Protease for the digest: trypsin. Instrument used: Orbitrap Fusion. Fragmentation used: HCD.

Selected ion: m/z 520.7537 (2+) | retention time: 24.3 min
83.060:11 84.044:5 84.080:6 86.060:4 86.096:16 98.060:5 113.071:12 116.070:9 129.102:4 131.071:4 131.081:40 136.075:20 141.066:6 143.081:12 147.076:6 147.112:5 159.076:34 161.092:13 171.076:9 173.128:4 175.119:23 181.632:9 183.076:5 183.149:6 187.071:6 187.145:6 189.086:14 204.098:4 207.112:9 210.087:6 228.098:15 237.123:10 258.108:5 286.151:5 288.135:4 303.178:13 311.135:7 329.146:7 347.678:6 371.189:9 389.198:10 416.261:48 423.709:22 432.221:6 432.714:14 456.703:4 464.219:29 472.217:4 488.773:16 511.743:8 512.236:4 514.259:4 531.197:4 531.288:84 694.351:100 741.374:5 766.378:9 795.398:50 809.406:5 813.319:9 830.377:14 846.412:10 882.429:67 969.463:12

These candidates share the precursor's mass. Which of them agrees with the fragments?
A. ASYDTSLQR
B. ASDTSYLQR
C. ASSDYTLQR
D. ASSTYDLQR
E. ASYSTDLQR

Option D. The matched b and y ions number 6 for A, 6 for B, 7 for C, 10 for D and 7 for E.

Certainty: firm, 99%
Ion assignments:
immonium Q-NH3 84.044
immonium L/I 86.096
a2 131.081
immonium Y 136.075
b2-H2O 141.066
b2 159.076
internal-ST-CO 161.092
internal-ST-H2O 171.076
y1 175.119
internal-ST 189.086
b3-H2O 228.098
y2-NH3 286.151
y2 303.178
b4-H2O 329.146
y5++ 347.678
y6-H2O++ 389.198
y3 416.261
y7-H2O++ 432.714
precursor-H2O++ 511.743
precursor-NH3++ 512.236
y4-NH3 514.259
y4 531.288
y5 694.351
y6 795.398
y7 882.429
y8 969.463